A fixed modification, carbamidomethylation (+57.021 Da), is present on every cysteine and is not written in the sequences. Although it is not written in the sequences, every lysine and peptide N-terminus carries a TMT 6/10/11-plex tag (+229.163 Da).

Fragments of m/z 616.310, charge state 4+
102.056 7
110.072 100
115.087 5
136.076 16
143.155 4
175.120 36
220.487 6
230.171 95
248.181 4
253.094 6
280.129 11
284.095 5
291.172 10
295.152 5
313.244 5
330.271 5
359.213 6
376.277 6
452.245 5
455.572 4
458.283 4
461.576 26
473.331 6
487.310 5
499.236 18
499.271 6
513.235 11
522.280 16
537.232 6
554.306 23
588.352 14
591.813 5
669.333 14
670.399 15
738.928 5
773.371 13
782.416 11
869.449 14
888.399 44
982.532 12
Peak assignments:
- 175.120: y1
- 554.306: y4
- 669.333: y5
- 782.416: y6
- 869.449: y7
- 982.532: y8
- 670.399: y9²⁺
- 738.928: y10²⁺
- 359.213: b1
- 458.283: b2
- 295.152: y2-NH3
- 773.371: b5-H3PO4
- 888.399: b6-H3PO4
- 513.235: b7-H3PO4²⁺
- 591.813: prec-H3PO4⁴⁺
- 253.094: DH internal
- 102.056: Imm-E
- 110.072: Imm-H
- 230.171: tag ion
Assignment: EVS(+79.97)MDDHKLSLDELHR (confidence 0.99)
Modified residues: phosphorylation on S3; Chemical formula: C96[13C]8H171N26[15N]2O36PS; Explained intensity: 70%; Bonds covered: 10 of 15; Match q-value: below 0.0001; Protein's organism: Mus musculus; Neutral mass: 2461.211 Da; Order not shown by the fragments: S3-D6, E13-H15

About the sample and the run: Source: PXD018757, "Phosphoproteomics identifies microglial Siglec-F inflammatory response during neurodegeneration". This sample is of Mus musculus origin. For digestion, trypsin was used. The fragmentation method was HCD.